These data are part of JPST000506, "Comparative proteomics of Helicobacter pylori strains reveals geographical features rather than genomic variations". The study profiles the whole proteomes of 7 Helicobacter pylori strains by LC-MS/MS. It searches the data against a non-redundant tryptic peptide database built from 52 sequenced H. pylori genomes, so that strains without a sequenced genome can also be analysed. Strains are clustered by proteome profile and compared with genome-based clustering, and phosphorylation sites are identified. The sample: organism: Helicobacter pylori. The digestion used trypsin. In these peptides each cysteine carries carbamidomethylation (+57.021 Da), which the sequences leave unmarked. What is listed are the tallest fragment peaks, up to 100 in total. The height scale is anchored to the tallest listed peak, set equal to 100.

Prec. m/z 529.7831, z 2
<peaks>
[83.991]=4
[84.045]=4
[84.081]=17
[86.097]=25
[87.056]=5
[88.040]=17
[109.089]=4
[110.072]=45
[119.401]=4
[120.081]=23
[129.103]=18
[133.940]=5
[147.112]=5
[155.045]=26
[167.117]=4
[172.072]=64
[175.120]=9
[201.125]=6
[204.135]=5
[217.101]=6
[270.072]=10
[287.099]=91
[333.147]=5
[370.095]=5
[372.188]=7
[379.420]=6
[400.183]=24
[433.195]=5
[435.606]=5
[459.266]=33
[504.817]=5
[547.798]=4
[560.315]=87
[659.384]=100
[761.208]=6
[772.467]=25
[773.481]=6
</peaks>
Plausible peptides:
- NGDIVTGQVR [99%]
Modified residues: none | Elemental formula: C43H75N15O16 | Calculated mass: 1057.5516 Da | Precursor error: +0.0 ppm | Explained intensity: 74% | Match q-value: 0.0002 | Measured neutral mass: 1057.552 Da
Fragment ions: 175.120 [y1+] | 459.266 [y4+] | 560.315 [y5+] | 659.384 [y6+] | 772.467 [y7+] | 172.072 [b2+] | 287.099 [b3+] | 400.183 [b4+] | 155.045 [b2-NH3+] | 270.072 [b3-NH3+] | 87.056 [a1+] | 372.188 [a4+] | 201.125 [VT internal] | 84.045 [imm Q-NH3] | 86.097 [imm L/I] | 88.040 [imm D]